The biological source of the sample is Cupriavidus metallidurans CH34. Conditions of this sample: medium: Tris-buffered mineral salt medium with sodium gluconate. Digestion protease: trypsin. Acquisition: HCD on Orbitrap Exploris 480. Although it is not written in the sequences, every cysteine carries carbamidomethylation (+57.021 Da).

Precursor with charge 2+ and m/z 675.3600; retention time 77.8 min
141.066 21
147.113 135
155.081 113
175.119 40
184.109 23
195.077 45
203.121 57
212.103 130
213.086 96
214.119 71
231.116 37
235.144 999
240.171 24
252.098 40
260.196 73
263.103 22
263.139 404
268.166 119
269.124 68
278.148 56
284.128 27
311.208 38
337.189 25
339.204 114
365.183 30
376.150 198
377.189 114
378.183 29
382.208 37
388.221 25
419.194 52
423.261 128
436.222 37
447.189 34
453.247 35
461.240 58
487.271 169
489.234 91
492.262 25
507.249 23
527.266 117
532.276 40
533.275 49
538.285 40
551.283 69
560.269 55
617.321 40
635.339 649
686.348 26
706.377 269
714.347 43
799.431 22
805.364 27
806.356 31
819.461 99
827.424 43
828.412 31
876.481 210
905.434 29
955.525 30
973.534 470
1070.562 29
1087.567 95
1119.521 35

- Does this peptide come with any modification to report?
  No, nothing to report.

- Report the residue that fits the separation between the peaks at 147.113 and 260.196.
  Measured gap 113.083 versus residue mass 113.084: a match to leucine or isoleucine (L/I).

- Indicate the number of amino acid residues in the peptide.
  Residues: 12.

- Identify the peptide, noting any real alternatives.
  YVNPGLAPDYLK - very high

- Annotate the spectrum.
  y1 147.113; internal PG 155.081; internal NP-CO 184.109; internal NP 212.103; internal PD 213.086; internal VN 214.119; a2 235.144; y2 260.196; b2 263.139; internal PGL 268.166; internal NPG 269.124; internal PGLA 339.204; internal PDY 376.150; internal NPGL 382.208; y3 423.261; internal APDY 447.189; y9++ 487.271; internal PDYL 489.234; y4 538.285; internal PGLAPD 551.283; y5 635.339; y6 706.377; y7 819.461; y8 876.481; y9-H2O 955.525; y9 973.534

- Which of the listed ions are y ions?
  y1, y2, y3, y4, y5, y6, y7, y8 and y9.

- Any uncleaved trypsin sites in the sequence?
  None present.

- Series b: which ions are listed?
  b2.